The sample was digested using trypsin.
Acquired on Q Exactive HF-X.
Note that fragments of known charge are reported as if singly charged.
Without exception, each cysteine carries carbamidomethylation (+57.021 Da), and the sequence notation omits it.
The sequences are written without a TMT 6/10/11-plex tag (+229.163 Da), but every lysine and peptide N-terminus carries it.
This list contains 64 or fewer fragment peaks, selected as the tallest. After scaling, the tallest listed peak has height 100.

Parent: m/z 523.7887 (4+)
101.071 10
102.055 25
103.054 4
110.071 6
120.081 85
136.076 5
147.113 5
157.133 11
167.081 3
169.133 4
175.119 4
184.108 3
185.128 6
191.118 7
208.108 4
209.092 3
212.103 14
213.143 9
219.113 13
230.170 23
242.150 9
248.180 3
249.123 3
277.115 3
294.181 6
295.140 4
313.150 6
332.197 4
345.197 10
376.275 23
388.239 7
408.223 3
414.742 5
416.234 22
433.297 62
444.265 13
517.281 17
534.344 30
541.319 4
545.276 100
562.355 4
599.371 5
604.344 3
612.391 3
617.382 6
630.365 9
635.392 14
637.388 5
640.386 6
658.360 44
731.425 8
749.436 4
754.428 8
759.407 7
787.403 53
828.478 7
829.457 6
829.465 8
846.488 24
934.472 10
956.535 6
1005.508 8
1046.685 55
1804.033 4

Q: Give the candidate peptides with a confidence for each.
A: DAELEFAIQPNTTGK 0.99

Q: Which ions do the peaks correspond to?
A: 376.275 is y1+ | 433.297 is y2+ | 534.344 is y3+ | 635.392 is y4+ | 749.436 is y5+ | 846.488 is y6+ | 345.197 is b1+ | 416.234 is b2+ | 545.276 is b3+ | 658.360 is b4+ | 787.403 is b5+ | 934.472 is b6+ | 1005.508 is b7+ | 617.382 is y4-H2O+ | 731.425 is y5-H2O+ | 828.478 is y6-H2O+ | 829.465 is y6-NH3+ | 414.742 is y6-H2O++ | 956.535 is y7-H2O+ | 388.239 is a2+ | 517.281 is a3+ | 630.365 is a4+ | 759.407 is a5+ | 157.133 is int(AI-CO) | 184.108 is int(PN-CO) | 185.128 is int(AI) | 191.118 is int(FA-CO) | 212.103 is int(PN) | 219.113 is int(FA) | 242.150 is int(IQ) | 295.140 is int(PNT-H2O) | 313.150 is int(PNT) | 332.197 is int(FAI) | 101.071 is immonium Q | 102.055 is immonium E | 120.081 is immonium F | 230.170 is tag ion

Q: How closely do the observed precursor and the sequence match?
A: m/z (calc) = 523.7886; error = +0.2 ppm.